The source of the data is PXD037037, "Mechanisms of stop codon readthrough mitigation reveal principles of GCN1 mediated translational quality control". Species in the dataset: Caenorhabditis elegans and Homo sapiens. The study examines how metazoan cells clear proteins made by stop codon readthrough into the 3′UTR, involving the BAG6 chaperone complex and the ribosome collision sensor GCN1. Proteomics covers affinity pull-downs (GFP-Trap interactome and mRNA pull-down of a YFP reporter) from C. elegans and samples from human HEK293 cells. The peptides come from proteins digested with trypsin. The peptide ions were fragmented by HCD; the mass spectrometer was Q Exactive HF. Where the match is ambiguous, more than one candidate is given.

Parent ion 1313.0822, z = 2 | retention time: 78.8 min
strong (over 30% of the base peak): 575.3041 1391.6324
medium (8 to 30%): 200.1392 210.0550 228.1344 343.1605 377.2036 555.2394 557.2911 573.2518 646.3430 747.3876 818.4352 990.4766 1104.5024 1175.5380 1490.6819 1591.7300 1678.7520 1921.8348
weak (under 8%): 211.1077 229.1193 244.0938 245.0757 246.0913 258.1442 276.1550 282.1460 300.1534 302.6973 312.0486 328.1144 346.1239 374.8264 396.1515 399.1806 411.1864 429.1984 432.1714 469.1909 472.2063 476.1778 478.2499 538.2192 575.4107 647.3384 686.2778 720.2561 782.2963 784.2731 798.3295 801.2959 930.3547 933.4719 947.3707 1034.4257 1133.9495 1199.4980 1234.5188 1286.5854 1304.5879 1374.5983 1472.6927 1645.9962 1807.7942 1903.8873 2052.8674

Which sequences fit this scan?
NLDETMNESTVSEANGDATAPTTEK - high, 99%

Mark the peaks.
276.1550,y2 +EK
377.2036,y3 +T
478.2499,y4 +T
575.3041,y5 +P
646.3430,y6 +A
747.3876,y7 +T
818.4352,y8 +A
990.4766,y10 +GD
1104.5024,y11 +N
1175.5380,y12 +A
1304.5879,y13 +E
1391.6324,y14 +S
1490.6819,y15 +V
1591.7300,y16 +T
1678.7520,y17 +S
1807.7942,y18 +E
1921.8348,y19 +N
2052.8674,y20 +M
1199.4980,y23²⁺ +DET
228.1344,b2 +NL
343.1605,b3 +D
472.2063,b4 +E
573.2518,b5 +T
947.3707,b8 +MNE
1034.4257,b9 +S
1234.5188,b11 +TV
258.1442,y2-H2O
557.2911,y5-H2O
1286.5854,y13-H2O
1374.5983,y14-NH3
1472.6927,y15-H2O
1903.8873,y19-H2O
211.1077,b2-NH3
555.2394,b5-H2O
686.2778,b6-H2O
801.2959,b7-NH3
930.3547,b8-NH3
200.1392,a2
229.1193,internal-LD
244.0938,internal-NE
245.0757,internal-DE
246.0913,internal-MN
282.1460,internal-PTT-H2O
300.1534,internal-PTT
328.1144,internal-DET-H2O
346.1239,internal-DET
429.1984,internal-PTTE
432.1714,internal-NEST
476.1778,internal-ETMN

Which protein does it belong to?
Putative H/ACA ribonucleoprotein complex subunit 2-like protein (Y48A6B.3, Q9XXD4, Caenorhabditis elegans), residues 5 to 29.